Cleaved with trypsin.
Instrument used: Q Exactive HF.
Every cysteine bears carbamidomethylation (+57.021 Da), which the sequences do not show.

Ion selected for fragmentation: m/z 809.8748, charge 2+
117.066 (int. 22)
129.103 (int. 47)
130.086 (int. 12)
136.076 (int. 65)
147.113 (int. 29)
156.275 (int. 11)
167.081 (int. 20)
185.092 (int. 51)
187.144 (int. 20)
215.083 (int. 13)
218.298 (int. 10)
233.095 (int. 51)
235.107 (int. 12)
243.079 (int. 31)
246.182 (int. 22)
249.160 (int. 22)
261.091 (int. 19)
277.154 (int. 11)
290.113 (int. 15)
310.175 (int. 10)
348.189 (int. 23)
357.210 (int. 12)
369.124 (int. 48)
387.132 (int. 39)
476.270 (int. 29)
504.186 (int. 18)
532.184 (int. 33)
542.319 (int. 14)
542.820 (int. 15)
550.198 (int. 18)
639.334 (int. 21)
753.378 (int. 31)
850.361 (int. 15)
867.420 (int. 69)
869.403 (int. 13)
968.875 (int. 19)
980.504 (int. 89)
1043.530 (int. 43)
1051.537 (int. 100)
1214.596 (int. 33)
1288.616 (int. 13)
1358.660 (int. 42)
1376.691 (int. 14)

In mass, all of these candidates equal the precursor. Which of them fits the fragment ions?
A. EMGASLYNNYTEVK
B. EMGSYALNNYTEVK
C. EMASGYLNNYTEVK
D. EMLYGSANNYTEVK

The answer is B. The matched b and y ions number 8 for A, 11 for B, 9 for C and 8 for D.

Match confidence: secure
Explained peaks:
- y1-H2O, 129.103
- y1-NH3, 130.086
- immonium Y, 136.076
- y1, 147.113
- a2, 233.095
- int. YA, 235.107
- b2-H2O, 243.079
- y2, 246.182
- b2, 261.091
- y3-H2O, 357.210
- b4-H2O, 387.132
- y4, 476.270
- b5-H2O, 550.198
- y5, 639.334
- y6, 753.378
- y7, 867.420
- y8, 980.504
- y9, 1051.537
- y10, 1214.596
- y12, 1358.660